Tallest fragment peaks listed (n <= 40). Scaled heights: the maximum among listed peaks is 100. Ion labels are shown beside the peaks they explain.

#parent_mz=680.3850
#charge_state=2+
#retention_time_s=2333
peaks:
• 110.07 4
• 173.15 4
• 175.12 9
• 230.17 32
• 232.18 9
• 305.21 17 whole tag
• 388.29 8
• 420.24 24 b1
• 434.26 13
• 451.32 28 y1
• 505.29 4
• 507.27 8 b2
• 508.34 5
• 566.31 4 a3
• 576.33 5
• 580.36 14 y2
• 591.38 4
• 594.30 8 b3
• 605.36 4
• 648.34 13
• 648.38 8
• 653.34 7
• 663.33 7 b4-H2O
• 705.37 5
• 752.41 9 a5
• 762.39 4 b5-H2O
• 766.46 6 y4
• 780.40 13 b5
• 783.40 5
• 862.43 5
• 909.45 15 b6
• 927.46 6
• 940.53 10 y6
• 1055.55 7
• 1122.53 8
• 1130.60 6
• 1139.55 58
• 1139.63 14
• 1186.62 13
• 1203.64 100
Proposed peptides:
- (+304.21)-DSSSVEK(+304.21), probability 98%
Chemical formula: C45[13C]14H100N10[15N]4O21
Theoretical neutral mass: 1358.7539 Da
Precursor error: +1.2 ppm
Matched intensity: 32%
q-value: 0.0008
From protein: Heterogeneous nuclear ribonucleoprotein A/B (Hnrnpab, Q99020)
Position in protein: 125-131
Measured neutral mass: 1358.755 Da

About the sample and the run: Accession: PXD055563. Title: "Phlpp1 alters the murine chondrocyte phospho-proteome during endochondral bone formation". The sample was prepared from Mus musculus. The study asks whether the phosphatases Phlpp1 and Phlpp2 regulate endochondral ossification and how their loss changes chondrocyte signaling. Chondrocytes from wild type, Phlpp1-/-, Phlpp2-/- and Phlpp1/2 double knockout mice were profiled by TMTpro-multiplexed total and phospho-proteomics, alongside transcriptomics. Conditions of this sample: material: chondrocytes; extract: total protein (unenriched); fraction: 09. Peptides were produced with trypsin as the protease. The spectra were recorded on Orbitrap Fusion Lumos.